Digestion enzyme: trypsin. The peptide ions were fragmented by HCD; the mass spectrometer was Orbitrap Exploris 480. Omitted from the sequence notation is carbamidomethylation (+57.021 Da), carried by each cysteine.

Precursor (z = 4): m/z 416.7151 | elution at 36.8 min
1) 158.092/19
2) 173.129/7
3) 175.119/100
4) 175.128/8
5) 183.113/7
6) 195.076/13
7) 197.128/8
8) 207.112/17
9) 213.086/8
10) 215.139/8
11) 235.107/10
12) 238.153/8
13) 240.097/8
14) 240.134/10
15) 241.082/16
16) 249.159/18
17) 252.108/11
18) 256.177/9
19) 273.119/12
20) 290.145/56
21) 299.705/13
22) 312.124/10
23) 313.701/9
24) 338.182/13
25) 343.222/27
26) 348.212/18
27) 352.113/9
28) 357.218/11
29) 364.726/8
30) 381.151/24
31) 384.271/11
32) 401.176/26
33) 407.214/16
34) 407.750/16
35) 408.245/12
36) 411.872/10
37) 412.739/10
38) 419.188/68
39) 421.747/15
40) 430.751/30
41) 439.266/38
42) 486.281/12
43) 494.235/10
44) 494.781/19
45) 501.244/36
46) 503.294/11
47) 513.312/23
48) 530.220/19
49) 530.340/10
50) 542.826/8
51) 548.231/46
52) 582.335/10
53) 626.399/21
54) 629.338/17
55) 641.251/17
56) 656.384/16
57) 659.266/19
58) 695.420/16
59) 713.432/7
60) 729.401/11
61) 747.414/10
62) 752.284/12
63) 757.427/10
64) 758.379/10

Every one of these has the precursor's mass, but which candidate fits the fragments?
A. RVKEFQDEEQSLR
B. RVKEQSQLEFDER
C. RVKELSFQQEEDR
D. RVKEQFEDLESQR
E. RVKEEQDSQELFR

(C)
The counts of b and y ions that match are 5 for A, 5 for B, 13 for C, 4 for D and 4 for E.

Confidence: 0.99
Ions assigned: y1 at 175.119, y2 at 290.145, y3 at 419.188, y4 at 548.231, b2 at 256.177, b3 at 384.271, b4 at 513.312, b5 at 626.399, b5++ at 313.701, b6 at 713.432, b6++ at 357.218, b7++ at 430.751, b8++ at 494.781, y1-NH3 at 158.092, y2-NH3 at 273.119, y3-H2O at 401.176, y4-H2O at 530.220, y5-NH3 at 659.266, b6-H2O at 695.420, b6-H2O++ at 348.212, b7-H2O++ at 421.747, int SF-CO at 207.112, int SF at 235.107